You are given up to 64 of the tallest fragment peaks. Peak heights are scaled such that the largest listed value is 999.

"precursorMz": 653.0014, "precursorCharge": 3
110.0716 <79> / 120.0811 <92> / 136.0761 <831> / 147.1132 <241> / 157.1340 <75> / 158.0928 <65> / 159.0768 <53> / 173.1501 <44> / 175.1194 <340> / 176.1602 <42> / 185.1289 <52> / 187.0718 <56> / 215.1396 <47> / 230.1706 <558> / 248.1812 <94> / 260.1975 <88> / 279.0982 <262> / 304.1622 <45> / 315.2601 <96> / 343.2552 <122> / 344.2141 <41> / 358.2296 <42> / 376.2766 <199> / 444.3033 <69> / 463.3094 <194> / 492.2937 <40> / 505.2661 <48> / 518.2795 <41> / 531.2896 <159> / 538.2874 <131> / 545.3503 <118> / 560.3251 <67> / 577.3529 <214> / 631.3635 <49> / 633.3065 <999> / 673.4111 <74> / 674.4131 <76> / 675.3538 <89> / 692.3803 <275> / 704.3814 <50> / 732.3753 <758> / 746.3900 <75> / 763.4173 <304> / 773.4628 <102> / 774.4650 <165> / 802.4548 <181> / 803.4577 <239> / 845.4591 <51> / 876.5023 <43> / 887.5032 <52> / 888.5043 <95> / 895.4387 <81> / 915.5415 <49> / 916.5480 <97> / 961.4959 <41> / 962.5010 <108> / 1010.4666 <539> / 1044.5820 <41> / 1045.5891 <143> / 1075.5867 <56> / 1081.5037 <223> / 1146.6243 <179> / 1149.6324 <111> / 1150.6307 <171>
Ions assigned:
y1 +K[TMT6plex]: 376.2766
y2 +S: 463.3094
y3 +N: 577.3529
y4 +D: 692.3803
y5 +A: 763.4173
y6 +L: 876.5023
b1 +[TMT6plex]-N: 344.2141
b3 +SS: 518.2795
b4 +D: 633.3065
b5 +V: 732.3753
b6 +Y: 895.4387
b7 +D: 1010.4666
b8 +A: 1081.5037
y3-NH3: 560.3251
y4-NH3: 675.3538
y5-NH3: 746.3900
a5: 704.3814
int AL-CO: 157.1340
int DA-CO: 159.0768
int AL: 185.1289
int DA: 187.0718
int YD: 279.0982
immonium Y: 136.0761
intact tag: 230.1706
Proposed peptides:
#1 [TMT6plex]-NSSDVYDALADNSK[TMT6plex], confident
Modified residues: a TMT 6/10/11-plex tag on the N-terminus and a TMT 6/10/11-plex tag on K14
Precursor mass error: -0.9 ppm
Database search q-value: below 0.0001
Protein's organism: Drosophila melanogaster
Precursor neutral mass: 1955.982 Da
Order taken from the database: none

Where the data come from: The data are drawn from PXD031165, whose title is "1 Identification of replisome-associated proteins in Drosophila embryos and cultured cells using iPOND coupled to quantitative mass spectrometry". Source organism: Drosophila melanogaster. Recorded for this sample: extract: iPOND streptavidin pull-down of EdU-labelled nascent chromatin; multiplexed conditions: EdU pulse and thymidine chase replicates. The digesting enzyme was trypsin. Fragmentation used: HCD.